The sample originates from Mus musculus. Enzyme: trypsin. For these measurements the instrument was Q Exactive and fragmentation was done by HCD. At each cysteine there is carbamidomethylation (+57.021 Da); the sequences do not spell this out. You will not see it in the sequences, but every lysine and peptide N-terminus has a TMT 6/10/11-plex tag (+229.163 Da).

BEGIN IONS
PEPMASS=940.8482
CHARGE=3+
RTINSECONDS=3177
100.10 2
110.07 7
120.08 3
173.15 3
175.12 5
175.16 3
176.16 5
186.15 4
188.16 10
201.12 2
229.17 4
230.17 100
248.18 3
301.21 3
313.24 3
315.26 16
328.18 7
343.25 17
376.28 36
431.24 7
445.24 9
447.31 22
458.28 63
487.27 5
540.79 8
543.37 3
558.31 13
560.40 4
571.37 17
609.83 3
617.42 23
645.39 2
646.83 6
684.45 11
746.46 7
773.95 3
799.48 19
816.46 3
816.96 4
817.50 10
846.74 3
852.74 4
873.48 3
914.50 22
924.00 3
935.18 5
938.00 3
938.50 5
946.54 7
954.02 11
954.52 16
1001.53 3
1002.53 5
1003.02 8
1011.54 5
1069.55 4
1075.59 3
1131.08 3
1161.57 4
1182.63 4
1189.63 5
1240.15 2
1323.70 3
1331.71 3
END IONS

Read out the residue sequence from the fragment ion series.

Precursor: m/z 940.8482; charge: 3+; neutral mass: 2819.523 Da.

The y ladder begins at 19.018 (water plus a proton) and is read from the C-terminus:
y1 376.28: +357.26 = K(+229.16)
y2 447.31: +71.03 = A
y3 560.40: +113.09 = L/I
y4 617.42: +57.02 = G
y5 746.46: +129.04 = E
y6 817.50: +71.04 = A
y7 946.54: +129.04 = E
y8 1075.59: +129.05 = E
y9 1189.63: +114.04 = N
Beyond the last y ion, up to the whole peptide (MH+): 1630.90 = an unread stretch

b series, reading in from the N-terminus, initial value a proton (1.007):
b1 343.25: +342.24 = L/I with the terminal +229.16
b2 458.28: +115.03 = D
b3 571.37: +113.09 = L/I
b4 684.45: +113.08 = L/I
b5 799.48: +115.03 = D
b6 914.50: +115.02 = D
b7 1001.53: +87.03 = S
b8 1161.57: +160.04 = C(+57.02)

Joining the ladders at b 1161.57 and y 1189.63: 470.34 = a gap (could be K(+229.16) + L/I, in either order)

What the steps support is LDLLDDSC<470.34>NEEAEGLAK; they leave the rest open. L stands for leucine or isoleucine, which have the same mass.

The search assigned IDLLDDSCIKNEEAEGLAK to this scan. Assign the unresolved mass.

470.34: IK(tmt), 470.342 by calculation
Peptide mass: 2819.520 Da (calculated).

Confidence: 0.99
Peak labels: cleaved tag = 230.17, a1 = 315.26, b1 = 343.25, y1 = 376.28, y2 = 447.31, b2 = 458.28, a3 = 543.37, y3 = 560.40, b3 = 571.37, y4 = 617.42, b4 = 684.45, y5 = 746.46, y10(2+) = 773.95, b5 = 799.48, b10(2+) = 816.46, b10(2+) isotope = 816.96, y6 = 817.50, b11(2+) = 873.48, b6 = 914.50, p-NH3(3+) = 935.18, b12(2+) = 938.00, b12(2+) isotope = 938.50, y7 = 946.54, y13(2+) = 954.02, y13(2+) isotope = 954.52, b7 = 1001.53, b13(2+) = 1002.53, y14-NH3(2+) = 1003.02, y14(2+) = 1011.54, y8 = 1075.59, b16(2+) = 1131.08, b8 = 1161.57, y9 = 1189.63